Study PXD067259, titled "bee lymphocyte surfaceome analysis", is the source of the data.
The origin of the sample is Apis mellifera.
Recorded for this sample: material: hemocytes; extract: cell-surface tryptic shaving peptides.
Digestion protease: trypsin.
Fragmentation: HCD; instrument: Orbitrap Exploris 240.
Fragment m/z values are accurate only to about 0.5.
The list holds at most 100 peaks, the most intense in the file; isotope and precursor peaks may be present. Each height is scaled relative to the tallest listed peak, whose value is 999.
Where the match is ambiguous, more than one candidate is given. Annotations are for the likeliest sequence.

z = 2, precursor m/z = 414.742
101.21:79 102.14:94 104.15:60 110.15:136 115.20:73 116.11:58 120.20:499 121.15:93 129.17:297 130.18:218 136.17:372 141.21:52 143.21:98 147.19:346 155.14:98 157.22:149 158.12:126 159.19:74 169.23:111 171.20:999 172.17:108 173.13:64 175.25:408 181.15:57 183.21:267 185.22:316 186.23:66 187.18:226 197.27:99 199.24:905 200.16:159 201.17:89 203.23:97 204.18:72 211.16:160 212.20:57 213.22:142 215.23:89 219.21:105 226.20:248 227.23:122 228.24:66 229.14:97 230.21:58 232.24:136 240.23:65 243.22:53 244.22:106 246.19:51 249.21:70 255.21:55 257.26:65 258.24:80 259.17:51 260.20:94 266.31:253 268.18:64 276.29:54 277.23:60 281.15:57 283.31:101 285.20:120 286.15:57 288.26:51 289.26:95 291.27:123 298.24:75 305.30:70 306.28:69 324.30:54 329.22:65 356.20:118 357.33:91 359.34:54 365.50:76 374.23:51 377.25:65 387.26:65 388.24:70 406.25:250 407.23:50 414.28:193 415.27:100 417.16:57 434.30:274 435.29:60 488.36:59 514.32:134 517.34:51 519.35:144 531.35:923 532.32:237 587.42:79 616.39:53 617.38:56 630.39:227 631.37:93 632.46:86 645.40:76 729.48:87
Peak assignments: 175.25 (y1 +R) | 434.30 (y4 +GAM) | 531.35 (y5 +P) | 266.31 (y5^2+) | 630.39 (y6 +V) | 729.48 (y7 +V) | 199.24 (b2 +VV) | 298.24 (b3 +V) | 157.22 (y1-H2O) | 288.26 (y2-H2O) | 514.32 (y5-NH3) | 181.15 (b2-H2O) | 171.20 (a2) | 104.15 (immonium M) | 435.29 (y4 iso1) | 532.32 (y5 iso1) | 631.37 (y6 iso1)
First choice: VVVPGAMR, probability 99%
Elemental formula: C36H65N11O9S
Bond coverage: 5 of 7
Stretches of unproven order: G5-M7